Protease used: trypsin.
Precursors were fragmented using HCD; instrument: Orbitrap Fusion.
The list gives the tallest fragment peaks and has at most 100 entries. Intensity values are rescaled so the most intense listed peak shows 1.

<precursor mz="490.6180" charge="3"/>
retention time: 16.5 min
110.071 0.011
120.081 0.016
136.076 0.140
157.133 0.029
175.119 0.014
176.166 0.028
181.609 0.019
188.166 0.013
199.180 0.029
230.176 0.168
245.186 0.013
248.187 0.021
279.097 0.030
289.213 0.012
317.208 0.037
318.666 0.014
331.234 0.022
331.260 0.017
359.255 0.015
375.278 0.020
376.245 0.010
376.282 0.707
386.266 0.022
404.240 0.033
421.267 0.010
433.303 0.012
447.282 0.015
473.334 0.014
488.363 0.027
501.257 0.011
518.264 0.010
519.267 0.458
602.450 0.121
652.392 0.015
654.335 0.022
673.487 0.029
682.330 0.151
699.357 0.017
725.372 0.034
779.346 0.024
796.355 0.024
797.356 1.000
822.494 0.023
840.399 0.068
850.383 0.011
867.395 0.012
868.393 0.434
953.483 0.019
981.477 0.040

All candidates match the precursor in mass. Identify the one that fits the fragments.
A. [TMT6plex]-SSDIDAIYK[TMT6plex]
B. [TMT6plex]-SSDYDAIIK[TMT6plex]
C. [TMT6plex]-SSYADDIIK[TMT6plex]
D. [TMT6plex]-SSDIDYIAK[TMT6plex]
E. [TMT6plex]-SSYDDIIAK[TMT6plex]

[TMT6plex]-SSDYDAIIK[TMT6plex], labeled B. Matched b and y ion counts: 4 for A, 11 for B, 7 for C, 4 for D and 6 for E.

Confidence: firm
Fragment annotation: 376.282 y(1), 245.186 y(2)++, 602.450 y(3), 673.487 y(4), 317.208 b(1), 404.240 b(2), 519.267 b(3), 682.330 b(4), 797.356 b(5), 868.393 b(6), 981.477 b(7), 359.255 y(1)-NH3, 501.257 b(3)-H2O, 779.346 b(5)-H2O, 850.383 b(6)-H2O, 289.213 a(1), 376.245 a(2), 654.335 a(4), 840.399 a(6), 953.483 a(7), 136.076 imm(Y)